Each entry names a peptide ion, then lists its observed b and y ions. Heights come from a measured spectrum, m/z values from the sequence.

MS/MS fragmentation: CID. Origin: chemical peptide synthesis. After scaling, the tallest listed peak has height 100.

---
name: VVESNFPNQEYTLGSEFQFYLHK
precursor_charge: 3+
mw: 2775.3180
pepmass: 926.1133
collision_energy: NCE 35
mz: [284.1717, 328.1867, 354.1974, 397.2558, 415.2187, 491.7609, 529.2617, 560.3191, 599.7982, 628.3090, 676.3301, 684.8510, 707.3875, 735.3748, 773.3828, 835.4461, 881.4278, 887.4258, 945.4570, 982.5145, 1002.4785, 1015.4843, 1111.5571, 1144.5270, 1198.5891, 1255.6106, 1307.5902, 1315.6135, 1339.1321, 1368.6947, 1469.7423, 1578.7434]
intensity: [1, 13, 1, 7, 16, 1, 29, 24, 2, 24, 100, 13, 14, 11, 4, 8, 34, 24, 8, 12, 54, 6, 11, 6, 7, 23, 3, 10, 2, 9, 4, 1]
ion: ["y2", "b3", "y5++", "y3", "b4", "y7++", "b5", "y4", "y9++", "y10++", "b6", "y11++", "y5", "y12++", "b7", "y6", "y14++", "b8", "y15++", "y7", "y16++", "b9", "y8", "b10", "y9", "y10", "b11", "b22++", "y22++", "y11", "y12", "b14"]

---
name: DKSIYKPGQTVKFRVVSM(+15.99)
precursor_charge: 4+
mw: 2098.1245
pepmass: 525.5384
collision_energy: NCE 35
mz: [166.0532, 166.0842, 244.1292, 253.0853, 278.1570, 297.1641, 304.1579, 304.1653, 331.1612, 352.1537, 361.5391, 368.2054, 373.5329, 377.6995, 404.2253, 406.5557, 416.7318, 423.2324, 441.7469, 444.2453, 445.2425, 491.2811, 498.2768, 498.2817, 541.8050, 552.6361, 559.7957, 583.3333, 590.3308, 605.8343, 607.3086, 607.3232, 609.3299, 616.3561, 634.3450, 662.0398, 673.3774, 682.8714, 735.4036, 746.9116, 746.9189, 754.3916, 828.4505, 832.4564, 874.4963, 882.4866, 889.4778, 928.5085, 967.5466, 981.5550, 992.5560, 1017.5364, 1082.6027, 1118.5841, 1217.6525, 1267.6827]
intensity: [3, 3, 5, 5, 1, 1, 1, 1, 2, 1, 1, 1, 1, 1, 1, 1, 1, 1, 5, 56, 2, 2, 8, 8, 1, 5, 1, 4, 14, 1, 26, 26, 4, 12, 5, 3, 7, 100, 7, 5, 5, 7, 8, 1, 1, 5, 1, 1, 1, 1, 1, 1, 1, 1, 1, 1]
ion: ["y1", "b3++", "b2", "y2", "b7+++", "b8+++", "b5++", "y5++", "b3", "y3", "y9+++", "b6++", "b10+++", "y6++", "y10+++", "b11+++", "b7++", "y11+++", "y7++", "b4", "b8++", "y8++", "b13+++", "y13+++", "y9++", "y14+++", "b10++", "b15+++", "y15+++", "y10++", "b5", "y5", "b11++", "b16+++", "y11++", "y17+++", "b12++", "y12++", "b6", "b13++", "y13++", "y6", "y14++", "b7", "b15++", "y7", "b8", "y16++", "b17++", "y8", "y17++", "b9", "y9", "b10", "b11", "y11"]

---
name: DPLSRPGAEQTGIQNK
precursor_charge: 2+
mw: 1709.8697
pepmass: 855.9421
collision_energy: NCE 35
mz: [261.1557, 326.1711, 389.2143, 413.2031, 459.2380, 462.2327, 494.7565, 502.2984, 523.2673, 526.2620, 559.3198, 569.3042, 576.7858, 605.2966, 649.8442, 660.3675, 661.8386, 666.3569, 693.3602, 723.3784, 725.8679, 749.9023, 788.4261, 794.4155, 798.4286, 917.4687, 923.4581, 988.5058, 1045.5272, 1051.5167, 1142.5801, 1152.5643, 1209.5858, 1298.6812, 1322.6699, 1385.7131, 1450.7285, 1564.7714]
intensity: [1, 1, 1, 1, 1, 1, 1, 1, 1, 1, 1, 2, 1, 1, 1, 1, 1, 2, 2, 1, 2, 5, 1, 2, 100, 1, 1, 1, 11, 1, 4, 1, 1, 1, 3, 1, 2, 1]
ion: ["y2", "b3", "y3", "b4", "y8++", "b9++", "y9++", "y4", "y10++", "b10++", "y5", "b5", "b11++", "b12++", "y12++", "y6", "b13++", "b6", "y13++", "b7", "b14++", "y14++", "y7", "b8", "y15++", "y8", "b9", "y9", "y10", "b10", "y11", "b11", "b12", "y12", "b13", "y13", "b14", "b15"]

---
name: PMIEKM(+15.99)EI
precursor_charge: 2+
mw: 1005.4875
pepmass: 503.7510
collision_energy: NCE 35
mz: [229.1005, 261.1445, 300.1647, 333.1624, 342.1846, 408.1799, 438.2037, 455.2246, 471.2272, 536.2748, 599.3221, 665.3174, 746.3575, 778.4015, 875.4001, 909.4420]
intensity: [37, 18, 5, 3, 17, 15, 79, 10, 19, 12, 7, 29, 18, 100, 23, 25]
ion: ["b2", "y2", "b5++", "y5++", "b3", "y3", "b7++", "y7++", "b4", "y4", "b5", "y5", "b6", "y6", "b7", "y7"]

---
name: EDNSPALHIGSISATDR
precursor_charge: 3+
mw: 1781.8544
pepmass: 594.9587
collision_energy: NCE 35
mz: [175.1190, 196.1004, 245.0768, 275.1350, 290.1459, 331.6770, 359.1198, 375.1931, 391.1936, 432.6960, 446.1518, 460.2458, 462.2307, 489.2380, 517.7487, 528.7753, 543.2045, 549.2627, 561.2647, 585.3173, 614.2416, 617.8068, 620.8359, 661.3228, 662.3468, 669.3622, 696.8413, 712.8782, 727.3257, 747.3652, 749.3788, 769.8997, 804.8787, 806.4003, 827.4132, 864.3846, 919.4843, 977.4687, 1034.4901, 1056.5432, 1121.5222, 1169.6273, 1234.6062]
intensity: [1, 1, 4, 1, 1, 2, 4, 2, 6, 2, 5, 2, 11, 5, 2, 39, 7, 39, 8, 68, 3, 3, 4, 3, 5, 100, 1, 8, 3, 2, 4, 9, 9, 5, 2, 10, 2, 2, 1, 2, 1, 1, 1]
ion: ["y1", "y3++", "b2", "y5++", "y2", "y6++", "b3", "y7++", "y3", "b8++", "b4", "y9++", "y4", "b9++", "b10++", "y10++", "b5", "y5", "b11++", "y11++", "b6", "b12++", "y12++", "b13++", "y6", "y13++", "b14++", "y14++", "b7", "b15++", "y7", "y15++", "b16++", "y8", "y16++", "b8", "y9", "b9", "b10", "y10", "b11", "y11", "b12"]

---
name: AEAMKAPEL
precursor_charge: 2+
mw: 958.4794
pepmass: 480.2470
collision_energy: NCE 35
mz: [201.0870, 261.1445, 266.1334, 272.1241, 279.1683, 301.6520, 350.1783, 358.1973, 380.2071, 403.1646, 414.6996, 429.2344, 444.7284, 531.2595, 557.3293, 602.2966, 688.3698, 699.3494, 759.4069, 828.3920, 888.4495]
intensity: [44, 2, 1, 14, 1, 1, 1, 21, 8, 10, 33, 10, 6, 6, 21, 15, 26, 5, 100, 29, 1]
ion: ["b2", "y2", "b5++", "b3", "y5++", "b6++", "b7++", "y3", "y7++", "b4", "b8++", "y4", "y8++", "b5", "y5", "b6", "y6", "b7", "y7", "b8", "y8"]

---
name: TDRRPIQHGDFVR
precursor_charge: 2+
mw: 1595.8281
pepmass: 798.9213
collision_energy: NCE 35
mz: [370.2141, 373.1830, 421.2558, 429.7145, 434.2434, 486.2565, 502.7729, 529.2841, 531.2836, 534.7829, 536.2827, 588.7971, 593.3042, 612.8334, 662.3312, 690.8840, 711.8655, 730.3631, 748.3975, 858.4217, 867.4796, 971.5057, 1004.5385, 1061.5599, 1068.5585, 1176.5868, 1224.6597, 1323.6553, 1422.7236]
intensity: [1, 2, 23, 1, 1, 1, 1, 1, 1, 1, 2, 4, 1, 9, 1, 100, 23, 2, 2, 1, 1, 1, 1, 3, 6, 13, 1, 1, 2]
ion: ["b6++", "b3", "y3", "y7++", "b7++", "y8++", "b8++", "b4", "b9++", "y9++", "y4", "b10++", "y5", "y10++", "b11++", "y11++", "b12++", "y6", "y12++", "y7", "b7", "y8", "b8", "b9", "y9", "b10", "y10", "b11", "b12"]

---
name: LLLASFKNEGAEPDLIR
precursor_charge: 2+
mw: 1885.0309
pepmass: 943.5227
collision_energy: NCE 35
mz: [288.2030, 340.2595, 401.2871, 411.2966, 444.2711, 498.3286, 500.2589, 516.3140, 537.3031, 557.2804, 613.3668, 621.3279, 637.3430, 645.3970, 685.8694, 694.8621, 738.3781, 742.4094, 743.3828, 773.4920, 773.8966, 813.4465, 830.4387, 856.4669, 870.4680, 887.5349, 999.5106, 1016.5775, 1073.5990, 1113.5535, 1144.6361, 1241.6484, 1273.6787, 1370.7314, 1388.7168, 1475.7489, 1485.7584, 1546.7860, 1598.8424, 1659.8701, 1711.9265]
intensity: [3, 6, 39, 5, 4, 3, 2, 2, 1, 4, 100, 6, 1, 8, 1, 7, 17, 24, 10, 20, 20, 14, 36, 1, 74, 20, 32, 23, 4, 100, 9, 46, 34, 2, 21, 22, 18, 8, 3, 3, 7]
ion: ["y2", "b3", "y3", "b4", "b8++", "b5", "y9++", "y4", "b10++", "y10++", "y5", "y11++", "b12++", "b6", "b13++", "y12++", "y13++", "y6", "b14++", "b7", "y14++", "y7", "y15++", "b16++", "y8", "b8", "y9", "b9", "b10", "y10", "b11", "y11", "b12", "b13", "y12", "y13", "b14", "y14", "b15", "y15", "b16"]